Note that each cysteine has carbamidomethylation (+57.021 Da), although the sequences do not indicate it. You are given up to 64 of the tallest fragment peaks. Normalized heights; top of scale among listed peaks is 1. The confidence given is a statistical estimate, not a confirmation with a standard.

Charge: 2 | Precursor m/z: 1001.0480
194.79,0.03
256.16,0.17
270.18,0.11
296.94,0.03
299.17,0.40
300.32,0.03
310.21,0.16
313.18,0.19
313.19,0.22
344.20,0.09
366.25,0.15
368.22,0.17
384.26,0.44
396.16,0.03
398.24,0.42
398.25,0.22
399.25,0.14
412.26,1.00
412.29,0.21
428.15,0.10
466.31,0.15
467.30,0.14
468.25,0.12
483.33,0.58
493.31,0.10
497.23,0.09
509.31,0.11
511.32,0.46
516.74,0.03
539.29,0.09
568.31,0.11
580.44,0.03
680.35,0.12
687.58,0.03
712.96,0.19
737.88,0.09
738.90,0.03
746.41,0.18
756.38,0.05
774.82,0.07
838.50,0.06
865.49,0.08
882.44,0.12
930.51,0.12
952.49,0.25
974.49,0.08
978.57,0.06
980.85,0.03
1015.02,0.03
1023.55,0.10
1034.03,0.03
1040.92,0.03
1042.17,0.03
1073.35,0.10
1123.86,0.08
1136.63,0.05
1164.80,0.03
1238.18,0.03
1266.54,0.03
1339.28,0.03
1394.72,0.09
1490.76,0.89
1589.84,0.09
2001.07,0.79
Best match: AAIGVVPQELAADVFFTPR, 90%
Modified residues: none | Molecular formula: C93H145N23O26 | Theoretical neutral mass: 2000.0731 Da | Matched intensity: 45% | Bond coverage: 7 of 18 | Source protein: ABC transporter ATP-binding protein (CCNA_00188, A0A0H3C4N4) | Observed mass: 2000.081 Da | Order not shown by the fragments: A1-I3, P7-E9, A12-R19
Assignments:
194.79,0.03 "?"
256.16,0.17 "b3"
270.18,0.11 "internal-IGV"
296.94,0.03 "?"
299.17,0.40 "?"
300.32,0.03 "?"
310.21,0.16 "?"
313.18,0.19 "?"
313.19,0.22 "b4"
344.20,0.09 "?"
366.25,0.15 "?"
368.22,0.17 "?"
384.26,0.44 "a5"
396.16,0.03 "?"
398.24,0.42 "?"
398.25,0.22 "?"
399.25,0.14 "?"
412.26,1.00 "b5"
412.29,0.21 "?"
428.15,0.10 "?"
466.31,0.15 "?"
467.30,0.14 "?"
468.25,0.12 "internal-PQEL"
483.33,0.58 "a6"
493.31,0.10 "b6-18"
497.23,0.09 "?"
509.31,0.11 "?"
511.32,0.46 "b6"
516.74,0.03 "?"
539.29,0.09 "internal-PQELA"
568.31,0.11 "?"
580.44,0.03 "?"
680.35,0.12 "?"
687.58,0.03 "?"
712.96,0.19 "?"
737.88,0.09 "?"
738.90,0.03 "?"
746.41,0.18 "?"
756.38,0.05 "?"
774.82,0.07 "?"
838.50,0.06 "?"
865.49,0.08 "b9"
882.44,0.12 "?"
930.51,0.12 "?"
952.49,0.25 "y8"
974.49,0.08 "?"
978.57,0.06 "b10"
980.85,0.03 "?"
1015.02,0.03 "?"
1023.55,0.10 "?"
1034.03,0.03 "?"
1040.92,0.03 "?"
1042.17,0.03 "?"
1073.35,0.10 "?"
1123.86,0.08 "?"
1136.63,0.05 "y10"
1164.80,0.03 "?"
1238.18,0.03 "?"
1266.54,0.03 "?"
1339.28,0.03 "?"
1394.72,0.09 "?"
1490.76,0.89 "y13"
1589.84,0.09 "y14"
2001.07,0.79 "?"

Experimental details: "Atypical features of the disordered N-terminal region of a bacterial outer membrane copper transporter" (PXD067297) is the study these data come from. The sample was sourced from Caulobacter vibrioides NA1000. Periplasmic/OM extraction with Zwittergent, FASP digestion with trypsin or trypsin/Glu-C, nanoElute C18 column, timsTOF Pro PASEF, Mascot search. Experimental condition: strain: NA1000; medium: PYE. Peptides were produced with trypsin as the protease. Analysis was carried out on timsTOF Pro.